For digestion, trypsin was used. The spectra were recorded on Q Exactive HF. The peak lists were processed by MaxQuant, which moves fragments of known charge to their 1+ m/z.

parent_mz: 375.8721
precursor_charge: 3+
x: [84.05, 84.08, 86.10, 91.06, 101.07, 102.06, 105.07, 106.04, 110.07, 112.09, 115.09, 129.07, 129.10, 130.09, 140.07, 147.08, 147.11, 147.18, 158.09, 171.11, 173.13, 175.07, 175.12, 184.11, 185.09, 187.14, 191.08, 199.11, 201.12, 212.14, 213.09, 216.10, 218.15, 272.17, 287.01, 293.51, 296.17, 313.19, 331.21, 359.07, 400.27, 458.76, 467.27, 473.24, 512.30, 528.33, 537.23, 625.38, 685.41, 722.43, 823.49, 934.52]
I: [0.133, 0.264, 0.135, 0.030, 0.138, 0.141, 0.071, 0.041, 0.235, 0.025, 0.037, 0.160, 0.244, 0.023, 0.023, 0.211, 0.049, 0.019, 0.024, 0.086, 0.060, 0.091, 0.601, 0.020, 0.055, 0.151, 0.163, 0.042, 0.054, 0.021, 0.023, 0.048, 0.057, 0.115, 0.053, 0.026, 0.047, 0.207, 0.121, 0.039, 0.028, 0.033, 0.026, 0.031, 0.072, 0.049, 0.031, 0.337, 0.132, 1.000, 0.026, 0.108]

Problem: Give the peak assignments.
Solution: 175.12: y1; 272.17: y2; 400.27: y3; 528.33: y4; 625.38: y5; 313.19: y5^2+; 722.43: y6; 823.49: y7; 175.07: b2; 158.09: y1-NH3; 934.52: y8-NH3; 467.27: y8-H2O^2+; 147.08: a2; 171.11: internal TP-CO; 199.11: internal TP; 216.10: internal SQ; 84.05: immonium Q-NH3; 84.08: immonium K-NH3; 101.07: immonium Q; 112.09: immonium R-NH3

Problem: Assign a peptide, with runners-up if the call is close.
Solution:
1) SSQTPPQKPR (prob. 0.99)

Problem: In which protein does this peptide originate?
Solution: D-alanine--D-alanine ligase (ddl, A0ABY3YZ19), residues 2 to 11.

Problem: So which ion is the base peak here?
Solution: m/z 722.43, ion y6, the last 6 residues (PPQKPR), charge 1+.

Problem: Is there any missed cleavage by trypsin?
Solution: None present.

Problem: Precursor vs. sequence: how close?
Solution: By calculation the m/z is 375.8719, which means an error of +0.6 ppm.